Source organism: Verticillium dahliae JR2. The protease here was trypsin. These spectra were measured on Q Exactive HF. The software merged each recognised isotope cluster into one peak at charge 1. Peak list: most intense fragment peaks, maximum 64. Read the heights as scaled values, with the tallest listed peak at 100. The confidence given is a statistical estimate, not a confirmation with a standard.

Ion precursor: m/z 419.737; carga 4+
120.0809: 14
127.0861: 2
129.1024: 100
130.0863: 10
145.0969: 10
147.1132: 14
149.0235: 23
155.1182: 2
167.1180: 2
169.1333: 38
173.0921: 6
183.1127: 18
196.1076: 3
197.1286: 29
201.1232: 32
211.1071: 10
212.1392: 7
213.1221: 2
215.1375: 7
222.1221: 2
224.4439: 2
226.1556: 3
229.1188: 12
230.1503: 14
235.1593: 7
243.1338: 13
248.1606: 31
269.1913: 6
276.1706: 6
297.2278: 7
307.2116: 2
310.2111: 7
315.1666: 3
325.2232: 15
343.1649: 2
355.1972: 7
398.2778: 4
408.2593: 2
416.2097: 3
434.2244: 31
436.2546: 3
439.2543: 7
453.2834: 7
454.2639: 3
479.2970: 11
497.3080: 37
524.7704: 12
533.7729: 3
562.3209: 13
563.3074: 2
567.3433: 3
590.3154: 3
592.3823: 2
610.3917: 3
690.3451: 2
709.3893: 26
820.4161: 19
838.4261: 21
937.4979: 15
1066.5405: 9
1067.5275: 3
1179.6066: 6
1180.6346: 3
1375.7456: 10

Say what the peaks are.
y1 147.1132, y2 248.1606, y4 434.2244, y5 562.3209, y6 709.3893, y6^2+ 355.1972, y7 838.4261, y8 937.4979, y9 1066.5405, y9^2+ 533.7729, y10^2+ 590.3154, y12 1375.7456, b2 173.0921, b5 497.3080, b6 610.3917, y1-H2O 129.1024, y1-NH3 130.0863, y2-H2O 230.1503, y4-H2O 416.2097, y7-H2O 820.4161, y9-H2O^2+ 524.7704, b5-H2O 479.2970, b6-H2O 592.3823, a2 145.0969, int PV-CO 169.1333, int PV 197.1286, int EV-CO 201.1232, int EV-H2O 211.1071, int IE-CO 215.1375, int KP 226.1556, int EV 229.1188, int IE 243.1338, int FK 276.1706, int PVI 310.2111, int KGE 315.1666, int KPV 325.2232, int PVIE 439.2543, immonium F 120.0809

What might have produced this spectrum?
ATKPVIEVEFKGETK
Probability: 99%
Runners-up: none

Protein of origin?
Hsp70-like protein (BJF96_g302, A0A2J8E5I6), residues 99 to 113.

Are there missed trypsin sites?
1, on the C-terminal side of K11.